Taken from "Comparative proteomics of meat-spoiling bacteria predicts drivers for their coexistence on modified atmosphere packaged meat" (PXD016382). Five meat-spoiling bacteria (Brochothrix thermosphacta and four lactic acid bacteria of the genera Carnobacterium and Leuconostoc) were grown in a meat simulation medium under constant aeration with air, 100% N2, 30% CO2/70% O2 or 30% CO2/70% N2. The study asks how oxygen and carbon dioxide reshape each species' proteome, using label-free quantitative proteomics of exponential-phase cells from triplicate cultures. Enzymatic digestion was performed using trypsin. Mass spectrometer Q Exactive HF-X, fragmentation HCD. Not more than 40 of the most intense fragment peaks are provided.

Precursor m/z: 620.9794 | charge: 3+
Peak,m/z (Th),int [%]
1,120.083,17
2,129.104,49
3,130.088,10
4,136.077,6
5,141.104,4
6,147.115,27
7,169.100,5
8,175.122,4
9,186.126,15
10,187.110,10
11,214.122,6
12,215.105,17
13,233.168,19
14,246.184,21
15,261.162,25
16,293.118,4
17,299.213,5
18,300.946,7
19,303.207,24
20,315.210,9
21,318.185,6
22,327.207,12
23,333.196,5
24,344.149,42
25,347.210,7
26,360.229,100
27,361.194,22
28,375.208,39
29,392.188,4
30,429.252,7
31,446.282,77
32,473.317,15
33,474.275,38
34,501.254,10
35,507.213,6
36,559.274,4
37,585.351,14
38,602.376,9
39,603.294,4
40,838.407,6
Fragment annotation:
- 129.104: y1-H2O
- 147.115: y1
- 186.126: b2
- 130.088: y1-NH3
- 838.407: y14(2+)
- 136.077: Y immonium
- 169.100: b2-NH3
Suggested sequence: GKPADTPMM[+15.9949]VQYHEIK
Conf.: weak, 40%
Other candidates: GKPADTPM[+15.9949]MVQYHEIK (very weak, 20%)
Measured neutral mass: 1859.916 Da